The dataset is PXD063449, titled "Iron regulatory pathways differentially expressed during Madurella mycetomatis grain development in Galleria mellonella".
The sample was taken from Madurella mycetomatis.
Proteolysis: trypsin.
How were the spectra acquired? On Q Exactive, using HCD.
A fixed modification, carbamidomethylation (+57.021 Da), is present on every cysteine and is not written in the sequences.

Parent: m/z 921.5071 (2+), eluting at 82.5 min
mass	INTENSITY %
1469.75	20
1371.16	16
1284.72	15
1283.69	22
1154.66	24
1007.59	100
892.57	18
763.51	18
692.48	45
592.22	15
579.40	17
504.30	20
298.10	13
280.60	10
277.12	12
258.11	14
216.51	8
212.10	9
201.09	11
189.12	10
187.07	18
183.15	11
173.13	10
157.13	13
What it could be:
1. RPLVIIAEDFEGEALAV (very strong)
Precursor mass error: +3.4 ppm
Explained intensity: 74%
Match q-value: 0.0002
Protein match: Heat shock protein 60 (MMYC01_201385, A0A175WCI9)
Protein positions: 271-287
Measured neutral mass: 1841.000 Da
Specificity: one end was not made by the enzyme
Residues the ladder does not order: R1-I5, G12-E13, A14-L15, A16-V17
What each peak is: 187.07 = internal-EG, 189.12 = y2, 201.09 = internal-AE, 258.11 = internal-GEA, 277.12 = internal-FE, 504.30 = b9(2+), 579.40 = b5, 692.48 = b6, 763.51 = b7, 892.57 = b8, 1007.59 = b9, 1154.66 = b10, 1283.69 = b11, 1469.75 = b13